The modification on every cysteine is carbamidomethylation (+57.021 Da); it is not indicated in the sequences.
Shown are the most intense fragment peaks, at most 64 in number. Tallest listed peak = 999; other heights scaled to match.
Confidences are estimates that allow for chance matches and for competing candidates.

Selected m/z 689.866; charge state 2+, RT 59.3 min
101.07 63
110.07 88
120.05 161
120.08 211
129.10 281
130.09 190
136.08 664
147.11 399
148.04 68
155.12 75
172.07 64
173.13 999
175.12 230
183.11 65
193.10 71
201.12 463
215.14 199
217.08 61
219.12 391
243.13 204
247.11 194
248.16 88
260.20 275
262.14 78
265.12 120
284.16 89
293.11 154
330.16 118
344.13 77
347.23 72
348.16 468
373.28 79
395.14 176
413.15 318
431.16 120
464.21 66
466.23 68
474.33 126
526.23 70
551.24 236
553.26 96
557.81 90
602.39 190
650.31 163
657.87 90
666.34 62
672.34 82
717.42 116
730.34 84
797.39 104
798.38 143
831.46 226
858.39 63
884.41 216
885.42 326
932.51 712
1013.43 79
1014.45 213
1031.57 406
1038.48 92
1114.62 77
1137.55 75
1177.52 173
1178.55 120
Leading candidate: SLM(+15.99)VTNDGATILK - 0.99
Chemical formula: C58H103N15O21S | Calculated monoisotopic mass: 1377.7174 Da | Explained intensity: 44% | Bonds covered: 10 of 12 | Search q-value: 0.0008 | Source protein: T-complex protein 1 subunit beta (CCT2, P78371) | Position in protein: 60-72 | Observed mass: 1377.717 Da
Assigned peaks: 129.10 [y1-H2O+]; 130.09 [y1-NH3+]; 147.11 [y1+]; 173.13 [a2+]; 183.11 [b2-H2O+]; 201.12 [b2+]; 260.20 [y2+]; 284.16 [b3-CH4SO+]; 348.16 [b3+]; 373.28 [y3+]; 474.33 [y4+]; 602.39 [y6+]; 657.87 [parent-CH4SO++]; 717.42 [y7+]; 831.46 [y8+]; 932.51 [y9+]; 1031.57 [y10+]; 1114.62 [y11-CH4SO+]

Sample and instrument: The sample was prepared from Homo sapiens. Recorded for this sample: time: 3 h; method: label-free. The peptides come from proteins digested with trypsin. The fragments were produced by HCD.